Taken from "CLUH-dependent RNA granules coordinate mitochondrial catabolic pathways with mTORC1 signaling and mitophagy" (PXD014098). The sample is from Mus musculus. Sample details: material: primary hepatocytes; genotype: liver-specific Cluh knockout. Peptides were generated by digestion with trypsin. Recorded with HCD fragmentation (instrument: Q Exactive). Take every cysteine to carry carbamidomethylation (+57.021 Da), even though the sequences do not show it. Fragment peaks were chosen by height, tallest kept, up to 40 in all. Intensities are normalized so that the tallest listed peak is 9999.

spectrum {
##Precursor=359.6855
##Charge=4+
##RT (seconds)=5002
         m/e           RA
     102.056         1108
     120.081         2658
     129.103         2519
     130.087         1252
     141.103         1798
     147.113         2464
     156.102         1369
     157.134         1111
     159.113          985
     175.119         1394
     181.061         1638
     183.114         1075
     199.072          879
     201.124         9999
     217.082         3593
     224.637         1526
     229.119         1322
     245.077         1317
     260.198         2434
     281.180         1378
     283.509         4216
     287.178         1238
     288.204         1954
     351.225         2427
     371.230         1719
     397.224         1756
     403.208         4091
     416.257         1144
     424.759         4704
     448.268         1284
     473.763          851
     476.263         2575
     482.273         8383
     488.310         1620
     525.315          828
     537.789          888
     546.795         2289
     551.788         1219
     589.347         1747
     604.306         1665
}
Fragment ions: 201.124 a2; 482.273 y7^2+; 424.759 y6^2+; 283.509 y6^3+; 403.208 y9^3+; 217.082 internal DE-28; 120.081 immonium F; 351.225 y5^2+; 546.795 y8^2+; 288.204 y2; 604.306 y9^2+; 175.119 y1; 229.119 b2; 245.077 internal DE; 287.178 y4^2+; 102.056 immonium E; 537.789 y8-18^2+; 473.763 y7-17^2+
Shortlist:
* DIDEDFKRELR 0.99
Modifications: none
Theoretical neutral mass: 1434.7103 Da
Precursor mass error: +1.8 ppm
Intensity explained: 61%
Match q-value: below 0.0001
Observed mass: 1434.713 Da